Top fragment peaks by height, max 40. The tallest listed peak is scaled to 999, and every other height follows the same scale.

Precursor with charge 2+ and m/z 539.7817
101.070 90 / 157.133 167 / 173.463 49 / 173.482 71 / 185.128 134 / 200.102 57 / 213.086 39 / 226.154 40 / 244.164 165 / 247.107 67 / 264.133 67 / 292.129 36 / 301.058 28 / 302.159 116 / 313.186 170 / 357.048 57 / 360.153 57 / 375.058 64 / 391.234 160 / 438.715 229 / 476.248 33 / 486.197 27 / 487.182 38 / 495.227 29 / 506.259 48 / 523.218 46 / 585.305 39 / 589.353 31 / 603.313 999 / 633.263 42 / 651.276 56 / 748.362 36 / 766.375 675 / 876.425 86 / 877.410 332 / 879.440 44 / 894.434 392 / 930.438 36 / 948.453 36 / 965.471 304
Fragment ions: 101.070 -> Imm-Q, 157.133 -> a2, 185.128 -> b2, 200.102 -> internal-AQ, 213.086 -> internal-PD, 226.154 -> y2-H2O, 244.164 -> y2, 264.133 -> internal-QY-CO, 292.129 -> internal-QY, 302.159 -> y5++, 313.186 -> b3, 360.153 -> internal-PDF, 391.234 -> y3, 438.715 -> y7-H2O++, 476.248 -> b4, 506.259 -> y4, 523.218 -> internal-YPDF, 585.305 -> y5-H2O, 603.313 -> y5, 748.362 -> y6-H2O, 766.375 -> y6, 876.425 -> y7-H2O, 877.410 -> y7-NH3, 894.434 -> y7, 965.471 -> y8
Proposed sequence: LAQYPDFPK, 99%
Mods: none
Molecular formula: C52H75N11O14
Calculated monoisotopic mass: 1077.5495 Da
Share of listed intensity explained: 87%
Backbone bonds with an ion: 7 of 8
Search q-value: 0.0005
Source protein: adenine phosphoribosyltransferase (apt1, B6JZ35)
Residues: 13-21
Organism: Schizosaccharomyces japonicus
Order not shown by the fragments: P8-K9

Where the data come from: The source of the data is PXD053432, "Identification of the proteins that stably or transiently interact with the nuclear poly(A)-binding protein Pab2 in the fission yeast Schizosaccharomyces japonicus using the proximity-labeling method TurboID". The sample is from Schizosaccharomyces japonicus. Experimental condition: material: vegetative cells; genotype: parental strain (untagged); treatment: no bait (parental control); extract: streptavidin enrichment of biotinylated proteins. Digestion of the proteins employed trypsin. Acquisition: HCD on Orbitrap Fusion.